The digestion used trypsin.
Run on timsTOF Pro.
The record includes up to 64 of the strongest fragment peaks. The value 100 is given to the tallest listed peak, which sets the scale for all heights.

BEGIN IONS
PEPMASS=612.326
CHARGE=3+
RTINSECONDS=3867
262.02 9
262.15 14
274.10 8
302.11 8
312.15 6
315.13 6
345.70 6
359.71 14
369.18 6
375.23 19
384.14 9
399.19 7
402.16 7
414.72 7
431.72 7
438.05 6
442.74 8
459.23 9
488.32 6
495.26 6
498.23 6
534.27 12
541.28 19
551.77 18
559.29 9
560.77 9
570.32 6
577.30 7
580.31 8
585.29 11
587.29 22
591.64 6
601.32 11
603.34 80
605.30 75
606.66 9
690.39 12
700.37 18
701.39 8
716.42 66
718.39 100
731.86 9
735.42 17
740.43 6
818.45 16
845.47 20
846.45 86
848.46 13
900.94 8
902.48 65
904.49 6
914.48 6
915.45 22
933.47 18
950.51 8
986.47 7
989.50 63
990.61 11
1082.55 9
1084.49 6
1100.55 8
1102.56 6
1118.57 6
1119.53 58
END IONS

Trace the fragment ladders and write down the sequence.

Precursor m/z = 612.326, charge = 3+, neutral mass = 1833.956 Da.

Beginning at water plus a proton (19.018), read the y ions from the C-terminus:
y2 262.15: +243.13 = a gap (could be D + K, or R + S, in either order)
y3 375.23: +113.08 = L/I
y4 488.32: +113.09 = L/I
y5 603.34: +115.02 = D
y6 716.42: +113.08 = L/I
y7 845.47: +129.05 = E
y8 902.48: +57.01 = G
Gap from the last y ion to MH+: 932.48 = residues not identified by this step

b fragments, read from the N-terminus, starting with one proton (1.007):
b 534.27: +533.26 = residues not identified by this step
b 605.30: +71.03 = A
b 718.39: +113.09 = L/I
b 846.45: +128.06 = Q
b 933.47: +87.02 = S
b 1119.53: +186.06 = a gap (could be W, or A + D, or E + G, in either order)

From these steps alone: {533.26}ALQSGELDLL{243.13}. Any L could be I.

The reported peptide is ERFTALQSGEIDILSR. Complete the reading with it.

- ERFT: calculated 533.260, observed 533.26
- SR: calculated 243.133, observed 243.13
Whole peptide: calculated 1833.958 Da, measured 1833.956.

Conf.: confident
Explained peaks:
262.15,y2
375.23,y3
488.32,y4
603.34,y5
716.42,y6
845.47,y7
902.48,y8
495.26,y9²⁺
559.29,y10²⁺
534.27,b4
605.30,b5
718.39,b6
846.45,b7
933.47,b8
1119.53,b10
442.74,y8-H2O²⁺
1100.55,y10-NH3
587.29,b5-H2O
700.37,b6-H2O
414.72,b7-H2O²⁺
915.45,b8-H2O
551.77,b10-NH3²⁺
577.30,a5
690.39,a6
606.66,parent-NH3³⁺
402.16,int(QSGE)